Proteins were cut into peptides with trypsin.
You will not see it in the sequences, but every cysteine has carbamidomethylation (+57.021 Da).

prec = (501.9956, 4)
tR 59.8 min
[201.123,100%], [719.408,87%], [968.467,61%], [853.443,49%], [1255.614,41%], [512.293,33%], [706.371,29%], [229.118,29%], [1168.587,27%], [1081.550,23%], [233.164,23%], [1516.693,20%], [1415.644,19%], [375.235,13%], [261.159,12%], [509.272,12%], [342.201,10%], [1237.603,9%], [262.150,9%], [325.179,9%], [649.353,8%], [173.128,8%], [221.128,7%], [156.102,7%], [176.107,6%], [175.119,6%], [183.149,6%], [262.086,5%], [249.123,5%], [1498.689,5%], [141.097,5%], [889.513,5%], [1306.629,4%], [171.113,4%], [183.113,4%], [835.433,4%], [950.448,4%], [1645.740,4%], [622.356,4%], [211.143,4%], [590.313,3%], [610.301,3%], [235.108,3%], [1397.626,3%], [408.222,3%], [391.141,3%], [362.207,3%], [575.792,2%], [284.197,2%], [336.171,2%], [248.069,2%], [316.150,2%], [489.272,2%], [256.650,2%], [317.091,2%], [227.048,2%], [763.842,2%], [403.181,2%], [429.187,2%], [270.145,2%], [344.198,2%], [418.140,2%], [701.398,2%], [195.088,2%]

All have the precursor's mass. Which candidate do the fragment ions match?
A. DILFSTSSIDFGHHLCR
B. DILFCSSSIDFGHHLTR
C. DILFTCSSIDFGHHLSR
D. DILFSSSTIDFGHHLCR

Select C (DILFTCSSIDFGHHLSR).

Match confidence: secure
Peak identities: 175.119 (y1+ +R), 262.150 (y2+ +S), 375.235 (y3+ +L), 512.293 (y4+ +H), 256.650 (y4++), 649.353 (y5+ +H), 325.179 (y5++), 706.371 (y6+ +G), 853.443 (y7+ +F), 968.467 (y8+ +D), 1081.550 (y9+ +I), 1168.587 (y10+ +S), 1255.614 (y11+ +S), 1415.644 (y12+ +C), 1516.693 (y13+ +T), 229.118 (b2+ +DI), 342.201 (b3+ +L), 489.272 (b4+ +F), 590.313 (b5+ +T), 835.433 (y7-H2O+), 950.448 (y8-H2O+), 575.792 (y10-H2O++), 1237.603 (y11-H2O+), 1397.626 (y12-H2O+), 1498.689 (y13-H2O+), 1645.740 (y14-H2O+), 201.123 (a2+), 195.088 (int. GH), 221.128 (int. FT-CO), 233.164 (int. LF-CO), 248.069 (int. CS), 249.123 (int. FT), 261.159 (int. LF), 262.086 (int. TC), 316.150 (int. SID), 344.198 (int. LFT-H2O), 362.207 (int. LFT), 403.181 (int. SSID)
Probably mixed in: LGIPITFNK, 2+, precursor 501.80. Ions: 171.113 (b2+), 284.197 (b3+), 408.222 (y3+), 509.272 (y4+), 622.356 (y5+), 719.408 (y6+), 889.513 (y8+)